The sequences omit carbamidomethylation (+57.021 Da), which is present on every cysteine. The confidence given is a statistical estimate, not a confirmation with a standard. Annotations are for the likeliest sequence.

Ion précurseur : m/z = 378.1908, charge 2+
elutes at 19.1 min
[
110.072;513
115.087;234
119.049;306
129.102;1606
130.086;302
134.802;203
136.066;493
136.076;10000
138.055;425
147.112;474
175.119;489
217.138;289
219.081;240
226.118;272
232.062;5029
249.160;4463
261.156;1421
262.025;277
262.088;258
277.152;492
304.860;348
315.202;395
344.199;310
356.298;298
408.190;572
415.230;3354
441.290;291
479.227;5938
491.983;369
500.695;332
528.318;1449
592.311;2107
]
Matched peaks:
ion	m/z
y1 +K	147.11
y2 +N	261.16
y3 +M(ox)	408.19
y4 +A	479.23
y5 +L	592.31
b2 +YL	277.15
y1-H2O	129.10
y1-NH3	130.09
y4-CH4SO	415.23
a2	249.16
int. AM(ox)	219.08
imm. Y	136.08
Sequence: YLAM(ox)NK
Conf.: 99%
Modifications: oxidation on M4 | Chemical formula: C33H54N8O10S | Calculated monoisotopic mass: 754.3684 Da | Matched intensity: 71% | Backbone bonds with an ion: 5 of 5 | Residues whose order the peaks leave open: none

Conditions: The material is from Homo sapiens. Spectra were acquired by HCD fragmentation.